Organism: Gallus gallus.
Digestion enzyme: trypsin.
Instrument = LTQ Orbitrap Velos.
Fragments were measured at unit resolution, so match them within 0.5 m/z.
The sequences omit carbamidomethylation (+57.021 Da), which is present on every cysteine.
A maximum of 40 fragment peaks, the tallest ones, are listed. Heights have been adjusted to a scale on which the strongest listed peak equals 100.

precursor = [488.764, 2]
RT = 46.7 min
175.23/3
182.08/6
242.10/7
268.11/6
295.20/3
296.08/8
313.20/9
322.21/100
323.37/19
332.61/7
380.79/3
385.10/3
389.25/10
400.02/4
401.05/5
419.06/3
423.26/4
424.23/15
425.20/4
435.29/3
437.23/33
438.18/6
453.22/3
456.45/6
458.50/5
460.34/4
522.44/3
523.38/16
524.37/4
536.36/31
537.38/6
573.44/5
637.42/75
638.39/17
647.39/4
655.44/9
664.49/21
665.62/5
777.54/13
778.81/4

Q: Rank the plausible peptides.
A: {"QAIQVDFR": "99%"}

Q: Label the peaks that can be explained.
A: 175.23 -> y1 | 322.21 -> y2 | 437.23 -> y3 | 536.36 -> y4 | 664.49 -> y5 | 777.54 -> y6 | 389.25 -> y6++ | 313.20 -> b3 | 655.44 -> b6 | 647.39 -> y5-NH3 | 182.08 -> b2-H2O | 295.20 -> b3-H2O | 423.26 -> b4-H2O | 424.23 -> b4-NH3 | 522.44 -> b5-H2O | 523.38 -> b5-NH3 | 637.42 -> b6-H2O | 425.20 -> b4-NH3 M+1 | 438.18 -> y3 M+1 | 524.37 -> b5-NH3 M+1 | 537.38 -> y4 M+1 | 665.62 -> y5 M+1